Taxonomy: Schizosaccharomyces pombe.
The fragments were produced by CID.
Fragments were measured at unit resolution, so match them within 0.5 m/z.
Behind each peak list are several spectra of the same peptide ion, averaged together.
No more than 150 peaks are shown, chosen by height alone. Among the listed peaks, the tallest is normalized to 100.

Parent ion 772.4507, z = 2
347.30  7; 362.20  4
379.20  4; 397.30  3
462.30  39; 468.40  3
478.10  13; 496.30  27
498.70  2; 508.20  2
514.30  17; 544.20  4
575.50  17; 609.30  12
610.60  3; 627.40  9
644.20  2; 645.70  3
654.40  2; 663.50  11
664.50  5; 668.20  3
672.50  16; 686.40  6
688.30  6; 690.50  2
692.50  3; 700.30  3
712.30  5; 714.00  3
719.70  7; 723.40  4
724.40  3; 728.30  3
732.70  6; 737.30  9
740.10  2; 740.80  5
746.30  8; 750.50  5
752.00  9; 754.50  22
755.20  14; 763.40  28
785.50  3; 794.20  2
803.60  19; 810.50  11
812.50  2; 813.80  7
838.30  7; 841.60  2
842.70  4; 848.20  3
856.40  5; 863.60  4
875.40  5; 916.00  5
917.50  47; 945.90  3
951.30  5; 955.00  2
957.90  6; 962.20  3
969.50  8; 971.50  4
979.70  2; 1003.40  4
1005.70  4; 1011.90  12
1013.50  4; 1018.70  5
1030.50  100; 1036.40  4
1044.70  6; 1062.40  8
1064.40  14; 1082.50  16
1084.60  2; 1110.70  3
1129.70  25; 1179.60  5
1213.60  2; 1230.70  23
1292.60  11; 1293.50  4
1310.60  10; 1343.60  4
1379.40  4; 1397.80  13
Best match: SLLTVINDILDLSK, probability 99%
Modified residues: none; Monoisotopic mass: 1542.8869 Da; Explained intensity: 55%; Cleavages seen: 11 of 13; Source protein: Peroxide stress-activated histidine kinase mak1 (mak1, Q9P7Q7); Residues: 1041-1054; Order not shown by the fragments: S1-L2, L12-S13
Peak labels: 347.30: y3, 462.30: y4, 575.50: y5, 688.30: y6, 803.60: y7, 917.50: y8, 1030.50: y9, 1129.70: y10, 1230.70: y11, 672.50: y12^2+, 514.30: b5, 627.40: b6, 856.40: b8, 969.50: b9, 1397.80: b13, 785.50: y7-H2O, 663.50: y12-H2O^2+, 397.30: b4-H2O, 496.30: b5-H2O, 609.30: b6-H2O, 723.40: b7-H2O, 1179.60: b11-H2O, 763.40: p-H2O^2+